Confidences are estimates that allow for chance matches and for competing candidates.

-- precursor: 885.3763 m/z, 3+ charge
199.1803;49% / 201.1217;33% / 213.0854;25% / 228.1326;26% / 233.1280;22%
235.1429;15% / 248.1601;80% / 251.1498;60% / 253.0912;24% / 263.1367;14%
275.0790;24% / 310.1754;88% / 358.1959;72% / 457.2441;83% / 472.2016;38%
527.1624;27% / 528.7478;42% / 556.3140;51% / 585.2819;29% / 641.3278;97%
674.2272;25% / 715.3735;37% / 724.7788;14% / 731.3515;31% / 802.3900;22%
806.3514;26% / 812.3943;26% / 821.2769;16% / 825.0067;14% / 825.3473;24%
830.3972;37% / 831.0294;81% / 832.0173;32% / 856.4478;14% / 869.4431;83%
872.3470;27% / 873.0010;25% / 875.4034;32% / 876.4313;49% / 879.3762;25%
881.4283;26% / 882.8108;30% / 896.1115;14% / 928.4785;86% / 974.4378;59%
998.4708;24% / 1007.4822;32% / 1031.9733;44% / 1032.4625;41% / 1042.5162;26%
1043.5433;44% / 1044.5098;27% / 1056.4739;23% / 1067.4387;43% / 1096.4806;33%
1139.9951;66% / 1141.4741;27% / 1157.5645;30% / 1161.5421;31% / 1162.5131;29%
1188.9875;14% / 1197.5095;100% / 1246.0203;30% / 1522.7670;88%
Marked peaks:
715.3735  y(6)
358.1959  y(6)++
830.3972  y(7) +N(deam)
974.4378  y(15)++
1031.9733  y(16)++ +D
1096.4806  y(17)++ +E
1139.9951  y(18)++ +S
1197.5095  y(19)++ +D
1246.0203  y(20)++ +P
831.0294  y(20)+++
641.3278  y(5)-NH3
812.3943  y(7)-H2O
1188.9875  y(19)-NH3++
233.1280  a(2)
879.3762  parent-H2O+++
Putative IDs:
1. YPDSEDC(cam)QFFYVC(cam)IN(deam)GETPRR (prob. 65%)
2. another sequence or form (prob. 35%)

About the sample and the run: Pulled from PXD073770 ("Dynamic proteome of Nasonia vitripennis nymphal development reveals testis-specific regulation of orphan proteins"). Sample from Nasonia vitripennis. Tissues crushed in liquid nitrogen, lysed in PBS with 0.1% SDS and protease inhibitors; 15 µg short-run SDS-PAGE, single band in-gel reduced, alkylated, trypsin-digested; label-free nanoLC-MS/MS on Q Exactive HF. The peptides come from proteins digested with trypsin. For these measurements the instrument was Q Exactive HF.